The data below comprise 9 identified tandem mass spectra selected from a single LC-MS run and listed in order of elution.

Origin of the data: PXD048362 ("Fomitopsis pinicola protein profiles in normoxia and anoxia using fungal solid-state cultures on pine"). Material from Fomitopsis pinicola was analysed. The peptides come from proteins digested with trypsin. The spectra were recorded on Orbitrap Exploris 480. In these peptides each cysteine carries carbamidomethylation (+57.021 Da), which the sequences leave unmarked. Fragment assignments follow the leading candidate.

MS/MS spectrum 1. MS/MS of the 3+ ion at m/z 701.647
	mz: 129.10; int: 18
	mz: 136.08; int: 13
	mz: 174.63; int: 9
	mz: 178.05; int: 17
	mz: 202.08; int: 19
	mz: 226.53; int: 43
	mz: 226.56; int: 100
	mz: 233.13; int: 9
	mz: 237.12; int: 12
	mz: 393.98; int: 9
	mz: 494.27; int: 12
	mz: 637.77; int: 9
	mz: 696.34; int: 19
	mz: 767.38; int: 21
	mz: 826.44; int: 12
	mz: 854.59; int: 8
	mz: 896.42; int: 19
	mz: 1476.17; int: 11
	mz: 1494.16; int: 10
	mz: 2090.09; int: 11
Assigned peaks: y4 at 494.27, y6 at 696.34, y7 at 767.38, y8 at 896.42, b2 at 202.08, immonium Y at 136.08
Putative IDs:
  NSSEKSEPYGQEASDFATR, highly likely, 90%
Formula: C87H131N25O36

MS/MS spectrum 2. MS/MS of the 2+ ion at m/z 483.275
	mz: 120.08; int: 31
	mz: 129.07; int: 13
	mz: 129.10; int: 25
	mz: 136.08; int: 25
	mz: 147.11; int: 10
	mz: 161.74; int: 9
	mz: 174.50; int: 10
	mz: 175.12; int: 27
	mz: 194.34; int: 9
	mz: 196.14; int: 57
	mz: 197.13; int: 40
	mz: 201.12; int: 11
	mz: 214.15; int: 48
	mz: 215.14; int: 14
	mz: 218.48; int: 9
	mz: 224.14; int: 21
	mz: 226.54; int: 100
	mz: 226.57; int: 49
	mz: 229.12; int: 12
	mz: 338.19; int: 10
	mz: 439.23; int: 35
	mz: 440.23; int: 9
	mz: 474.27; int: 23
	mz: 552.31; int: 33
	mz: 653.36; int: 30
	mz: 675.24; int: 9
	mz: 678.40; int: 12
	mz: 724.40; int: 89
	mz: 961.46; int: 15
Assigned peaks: y1 at 175.12, y2 at 338.19, y3 at 439.23, y4 at 552.31, y5 at 653.36, y6 at 724.40, b2-H2O at 224.14, a2 at 214.15, precursor-H2O++ at 474.27, internal TI-H2O at 197.13, internal TI at 215.14, immonium Y at 136.08
Putative IDs:
  QIATITYR, almost certain, 99%
Formula: C43H72N12O13

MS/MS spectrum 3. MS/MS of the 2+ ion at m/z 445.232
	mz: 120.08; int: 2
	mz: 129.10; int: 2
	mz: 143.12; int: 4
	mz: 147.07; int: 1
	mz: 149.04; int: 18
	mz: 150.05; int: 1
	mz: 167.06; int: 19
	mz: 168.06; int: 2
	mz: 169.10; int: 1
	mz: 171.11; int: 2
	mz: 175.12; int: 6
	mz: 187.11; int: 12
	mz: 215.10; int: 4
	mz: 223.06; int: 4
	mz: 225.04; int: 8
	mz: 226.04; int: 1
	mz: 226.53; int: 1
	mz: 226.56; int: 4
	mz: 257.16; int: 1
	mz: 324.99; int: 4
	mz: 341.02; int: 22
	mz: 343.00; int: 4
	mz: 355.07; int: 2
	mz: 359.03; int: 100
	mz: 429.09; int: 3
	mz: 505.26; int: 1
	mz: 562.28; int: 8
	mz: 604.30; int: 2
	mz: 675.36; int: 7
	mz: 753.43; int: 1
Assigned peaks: y1 at 175.12, y4 at 505.26, y5 at 562.28, y6 at 675.36, b2 at 215.10, a2 at 187.11
Putative IDs:
  DVLGQAMR, almost certain, 99%
Formula: C36H64N12O12S

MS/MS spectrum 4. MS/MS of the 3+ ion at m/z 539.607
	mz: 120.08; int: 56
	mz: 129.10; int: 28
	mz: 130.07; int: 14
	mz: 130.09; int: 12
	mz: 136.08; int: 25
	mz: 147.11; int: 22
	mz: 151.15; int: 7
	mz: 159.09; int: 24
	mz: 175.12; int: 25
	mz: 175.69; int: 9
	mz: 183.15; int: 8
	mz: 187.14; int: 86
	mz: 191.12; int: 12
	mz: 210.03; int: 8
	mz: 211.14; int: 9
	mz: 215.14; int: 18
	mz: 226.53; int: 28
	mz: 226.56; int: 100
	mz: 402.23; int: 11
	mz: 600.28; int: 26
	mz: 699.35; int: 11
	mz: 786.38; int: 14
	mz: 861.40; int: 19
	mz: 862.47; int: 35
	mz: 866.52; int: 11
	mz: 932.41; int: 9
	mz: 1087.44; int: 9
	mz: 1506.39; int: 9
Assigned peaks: y1 at 175.12, y4 at 600.28, y5 at 699.35, y6 at 786.38, b2++ at 129.10, immonium F at 120.08, immonium Y at 136.08, immonium W at 159.09
Putative IDs:
  KKADTTWSVYFDR, highly likely, 90%
Formula: C74H109N19O22

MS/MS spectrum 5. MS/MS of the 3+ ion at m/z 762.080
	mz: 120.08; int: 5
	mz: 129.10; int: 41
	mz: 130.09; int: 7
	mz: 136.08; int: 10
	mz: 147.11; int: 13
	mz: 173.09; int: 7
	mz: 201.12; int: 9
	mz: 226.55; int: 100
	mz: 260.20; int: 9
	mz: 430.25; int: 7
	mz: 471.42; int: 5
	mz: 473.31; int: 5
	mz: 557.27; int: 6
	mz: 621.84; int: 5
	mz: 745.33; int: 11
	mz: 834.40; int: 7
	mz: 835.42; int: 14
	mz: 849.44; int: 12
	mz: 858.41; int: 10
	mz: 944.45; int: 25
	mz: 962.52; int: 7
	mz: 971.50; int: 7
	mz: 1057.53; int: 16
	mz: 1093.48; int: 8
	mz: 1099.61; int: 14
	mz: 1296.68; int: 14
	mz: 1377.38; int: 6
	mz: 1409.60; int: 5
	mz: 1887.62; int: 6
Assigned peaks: y1 at 147.11, y2 at 260.20, y5 at 473.31, y12 at 1099.61, b9 at 944.45, b10 at 1057.53, y1-H2O at 129.10, y1-NH3 at 130.09
Putative IDs:
  RLSESQGADLKGAVEQAAAAALK, highly likely, 90%
Formula: C96H166N30O34

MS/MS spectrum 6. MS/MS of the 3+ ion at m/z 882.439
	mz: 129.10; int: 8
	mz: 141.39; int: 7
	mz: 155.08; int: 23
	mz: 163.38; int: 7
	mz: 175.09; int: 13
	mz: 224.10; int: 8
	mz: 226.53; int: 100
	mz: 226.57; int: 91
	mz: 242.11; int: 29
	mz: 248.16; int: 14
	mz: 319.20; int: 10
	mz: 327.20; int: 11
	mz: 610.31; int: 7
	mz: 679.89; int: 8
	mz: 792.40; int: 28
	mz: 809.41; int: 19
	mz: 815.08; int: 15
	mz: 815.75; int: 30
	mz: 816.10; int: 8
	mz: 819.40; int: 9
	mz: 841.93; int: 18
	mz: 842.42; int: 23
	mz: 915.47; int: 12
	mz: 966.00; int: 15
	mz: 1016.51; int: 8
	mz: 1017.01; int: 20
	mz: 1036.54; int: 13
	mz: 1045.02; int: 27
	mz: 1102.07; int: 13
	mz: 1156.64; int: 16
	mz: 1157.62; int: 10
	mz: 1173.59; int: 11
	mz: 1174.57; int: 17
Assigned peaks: y2 at 248.16, y3 at 319.20, y7 at 792.40, y15++ at 841.93, y16++ at 915.47, y17++ at 966.00, y18++ at 1016.51, y19++ at 1045.02, y22++ at 1173.59, y1-H2O at 129.10, a2 at 175.09, internal PGS-H2O at 224.10, internal PGS at 242.11, y18++ M+1 at 1017.01
Putative IDs:
  MAPGSLGTTFPDRPSPIQPFNDATK, highly likely, 90%
Formula: C117H181N31O37S

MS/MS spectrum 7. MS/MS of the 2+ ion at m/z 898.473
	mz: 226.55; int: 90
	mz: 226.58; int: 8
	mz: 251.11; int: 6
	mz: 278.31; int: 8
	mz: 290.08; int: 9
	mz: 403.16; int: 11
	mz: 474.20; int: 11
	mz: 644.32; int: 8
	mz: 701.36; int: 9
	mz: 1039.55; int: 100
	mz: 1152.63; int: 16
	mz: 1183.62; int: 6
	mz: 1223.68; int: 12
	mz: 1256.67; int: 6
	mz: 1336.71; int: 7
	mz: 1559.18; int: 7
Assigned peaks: y7 at 701.36, y10 at 1039.55, y11 at 1152.63, y12 at 1223.68, internal CE at 290.08, internal CEL at 403.16
Putative IDs:
  AVCELALPQLGPETAAR, highly likely, 90%
Formula: C77H130N22O25S

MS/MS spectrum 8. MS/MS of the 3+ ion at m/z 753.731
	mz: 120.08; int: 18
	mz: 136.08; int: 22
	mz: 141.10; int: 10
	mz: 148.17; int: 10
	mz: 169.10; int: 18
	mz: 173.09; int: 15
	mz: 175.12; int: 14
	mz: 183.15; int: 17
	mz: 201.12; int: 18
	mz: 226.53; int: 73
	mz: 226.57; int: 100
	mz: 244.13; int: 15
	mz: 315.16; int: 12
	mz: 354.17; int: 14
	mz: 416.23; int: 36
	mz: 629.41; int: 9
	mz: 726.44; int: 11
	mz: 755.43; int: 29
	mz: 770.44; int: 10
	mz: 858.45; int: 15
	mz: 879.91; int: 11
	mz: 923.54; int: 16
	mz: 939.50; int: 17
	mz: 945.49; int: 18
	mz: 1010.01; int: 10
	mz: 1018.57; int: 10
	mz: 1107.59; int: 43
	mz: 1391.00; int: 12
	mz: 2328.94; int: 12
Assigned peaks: y1 at 175.12, y4 at 416.23, y9 at 939.50, y11 at 1107.59, b2 at 173.09, b3 at 244.13, b4 at 315.16, immonium F at 120.08, immonium Y at 136.08
Putative IDs:
  TAAAVYFEVVTPAGQPLQPGSR, highly likely, 90%
Formula: C102H159N27O31

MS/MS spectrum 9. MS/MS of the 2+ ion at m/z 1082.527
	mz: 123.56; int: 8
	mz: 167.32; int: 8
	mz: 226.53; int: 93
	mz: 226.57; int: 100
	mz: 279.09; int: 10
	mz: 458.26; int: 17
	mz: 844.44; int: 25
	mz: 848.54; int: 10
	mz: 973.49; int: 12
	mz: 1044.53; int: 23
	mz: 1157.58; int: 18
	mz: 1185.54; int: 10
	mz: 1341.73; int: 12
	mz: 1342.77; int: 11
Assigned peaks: y4 at 458.26, y8 at 844.44, y9 at 973.49, y10 at 1044.53, y13 at 1341.73, b2 at 279.09
Putative IDs:
  YDEAASWALIAEPTTSPDVK, highly likely, 90%
Formula: C97H146N22O34